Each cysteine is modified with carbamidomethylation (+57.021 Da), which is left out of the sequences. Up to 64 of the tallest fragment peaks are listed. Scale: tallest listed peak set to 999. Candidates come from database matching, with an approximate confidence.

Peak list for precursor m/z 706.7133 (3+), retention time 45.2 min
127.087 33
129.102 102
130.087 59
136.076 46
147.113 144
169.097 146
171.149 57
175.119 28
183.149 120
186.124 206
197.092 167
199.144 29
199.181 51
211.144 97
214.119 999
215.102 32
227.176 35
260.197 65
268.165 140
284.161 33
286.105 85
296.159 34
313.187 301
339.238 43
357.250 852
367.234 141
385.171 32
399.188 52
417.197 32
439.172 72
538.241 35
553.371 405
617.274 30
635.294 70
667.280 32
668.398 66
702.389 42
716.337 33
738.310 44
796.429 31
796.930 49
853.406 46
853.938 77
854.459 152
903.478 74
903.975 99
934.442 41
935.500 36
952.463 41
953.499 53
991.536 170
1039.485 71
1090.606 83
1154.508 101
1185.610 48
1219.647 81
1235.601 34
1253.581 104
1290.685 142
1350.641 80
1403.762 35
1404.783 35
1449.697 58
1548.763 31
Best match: VNVVN(+0.98)STLAEVHWDPVPLK (prob. 98%)
Mods: deamidation on N5 | Calculated mass: 2117.1157 Da | Precursor mass error: +1.1 ppm | Explained intensity: 71% | Bond coverage: 14 of 18 | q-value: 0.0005 | Protein: Neuronal cell adhesion molecule (NRCAM, Q92823) | Order taken from the database: V1-N2, S6-T7, H12-W13, P15-V16
Labelled peaks: y1-H2O 129.10, y1-NH3 130.09, y1 147.11, internal VV-CO 171.15, internal PL-CO 183.15, a2 186.12, b2-NH3 197.09, internal VV 199.14, internal PL 211.14, b2 214.12, internal VN(+0.98) 215.10, y2 260.20, b3-NH3 296.16, b3 313.19, y3-H2O 339.24, y3 357.25, internal N(+0.98)STL 417.20, internal HWD 439.17, internal VHWD 538.24, y5 553.37, y6 668.40, y12^2 702.39, y14^2 796.43, y14^2 iso1 796.93, y15^2 853.94, y16^2 903.48, y16^2 iso1 903.98, y8 991.54, y9 1090.61, y10 1219.65, y11 1290.69, y12 1403.76

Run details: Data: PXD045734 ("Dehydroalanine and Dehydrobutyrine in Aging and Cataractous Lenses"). Sample origin: Homo sapiens. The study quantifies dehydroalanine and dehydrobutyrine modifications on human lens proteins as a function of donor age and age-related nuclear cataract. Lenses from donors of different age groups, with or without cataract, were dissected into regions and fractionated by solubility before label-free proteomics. The sample: material: lens fiber cells; extract: urea-insoluble fraction. The digesting enzyme was trypsin. Mass spectrometer Q Exactive, fragmentation HCD.